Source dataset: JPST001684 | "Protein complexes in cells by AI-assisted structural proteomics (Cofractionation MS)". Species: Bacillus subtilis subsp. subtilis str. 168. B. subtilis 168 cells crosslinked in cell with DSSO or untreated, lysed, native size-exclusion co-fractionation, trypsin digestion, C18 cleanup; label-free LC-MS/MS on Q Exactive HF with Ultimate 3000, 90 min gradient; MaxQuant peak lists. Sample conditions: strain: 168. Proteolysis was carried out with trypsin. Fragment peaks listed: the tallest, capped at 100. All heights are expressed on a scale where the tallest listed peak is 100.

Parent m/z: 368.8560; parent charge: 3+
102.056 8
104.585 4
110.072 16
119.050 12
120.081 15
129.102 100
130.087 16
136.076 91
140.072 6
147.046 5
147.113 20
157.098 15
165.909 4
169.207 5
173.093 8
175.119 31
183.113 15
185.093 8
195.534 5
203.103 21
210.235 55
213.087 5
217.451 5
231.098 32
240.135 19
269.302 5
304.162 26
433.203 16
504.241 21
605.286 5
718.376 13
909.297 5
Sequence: GVTELTAEER
Reliability: very strong
Competing matches: none
Modifications: none; Formula: C45H77N13O19; Calculated mass: 1103.5459 Da; Precursor mass error: +0.3 ppm; Explained intensity: 52%; Observed mass: 1103.546 Da
Peaks accounted for:
102.056  immonium E
129.102  a2
157.098  b2
173.093  int(TA)
175.119  y1
203.103  int(TE-CO)
213.087  int(TE-H2O)
231.098  int(TE)
240.135  b3-H2O
304.162  y2
433.203  y3
504.241  y4
605.286  y5
718.376  y6